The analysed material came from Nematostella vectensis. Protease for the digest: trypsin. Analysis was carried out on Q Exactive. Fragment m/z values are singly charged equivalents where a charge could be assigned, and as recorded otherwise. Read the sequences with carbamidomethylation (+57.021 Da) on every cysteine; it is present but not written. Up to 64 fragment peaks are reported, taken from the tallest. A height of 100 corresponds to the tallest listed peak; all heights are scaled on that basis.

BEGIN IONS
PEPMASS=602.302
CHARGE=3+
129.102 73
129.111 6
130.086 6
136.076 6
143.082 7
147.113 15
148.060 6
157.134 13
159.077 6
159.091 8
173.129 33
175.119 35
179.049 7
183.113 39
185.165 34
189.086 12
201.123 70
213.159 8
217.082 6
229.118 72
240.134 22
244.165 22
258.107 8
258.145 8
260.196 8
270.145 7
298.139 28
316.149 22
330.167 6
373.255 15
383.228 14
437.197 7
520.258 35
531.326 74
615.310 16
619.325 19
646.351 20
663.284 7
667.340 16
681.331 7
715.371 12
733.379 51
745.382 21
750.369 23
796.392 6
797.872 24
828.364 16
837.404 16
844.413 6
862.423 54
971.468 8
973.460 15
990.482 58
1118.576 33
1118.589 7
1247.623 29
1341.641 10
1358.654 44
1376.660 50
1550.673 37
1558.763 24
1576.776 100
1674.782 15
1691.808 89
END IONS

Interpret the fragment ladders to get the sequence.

Precursor m/z = 602.302, charge = 3+, neutral mass = 1803.884 Da.

y series, reading in from the C-terminus, initial value water plus a proton (19.018):
y1 175.119: +156.101 = R
y3 373.255: +198.136 = perhaps V + V
y5 531.326: +158.071 = tentatively A + S, or G + T, order unknown
y6 646.351: +115.025 = D
y7 733.379: +87.028 = S
y8 862.423: +129.044 = E
y9 990.482: +128.059 = Q
y10 1118.576: +128.094 = K
y11 1247.623: +129.047 = E
y12 1376.660: +129.037 = E
y14 1576.776: +200.116 = tentatively L/I + S, or T + V, order unknown
y15 1691.808: +115.032 = D
MH+ - last y ion: 113.08 = L/I

Reading the b ions from the N-terminus, with a proton (1.007) as the start:
b2 229.118: +228.111 = tentatively D + L/I, or E + V, or M + P, order unknown
b3 316.149: +87.031 = S

Given the precursor mass, the b ion at 316.149 and the y ion at 1376.660 break bonds that are 113.09 apart: L/I

What the steps support is LDSLEEKQESD(158.071 Da)(198.136 Da)R; they leave the rest open. L = Leu or Ile.

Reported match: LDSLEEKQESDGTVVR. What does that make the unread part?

158.071 Da is GT, whose residues add up to 158.069.
198.136 Da is VV, whose residues add up to 198.137.
Whole peptide: calculated 1803.885 Da, measured 1803.884.

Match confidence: almost certain, 99%
Fragment matches:
- 1576.776: y(14)
- 1691.808: y(15)
- 531.326: y(5)
- 229.118: b(2)
- 201.123: a(2)
- 990.482: y(9)
- 862.423: y(8)
- 733.379: y(7)
- 1376.660: y(12)
- 1358.654: y(12)-H2O
- 175.119: y(1)
- 1118.576: y(10)
- 1247.623: y(11)
- 298.139: b(3)-H2O
- 1558.763: y(14)-H2O
- 240.134: EK-H2O internal
- 316.149: b(3)
- 745.382: y(13)^2
- 646.351: y(6)
- 837.404: y(15)-H2O^2
- 615.310: y(11)-H2O^2
- 373.255: y(3)
- 973.460: y(9)-NH3
- 1674.782: y(15)-NH3
- 715.371: y(7)-H2O
- 189.086: ES-CO internal
- 258.145: EK internal
- 258.107: QE internal
- 844.413: y(8)-H2O
- 330.167: SLE internal
- 159.077: GT internal
- 217.082: ES internal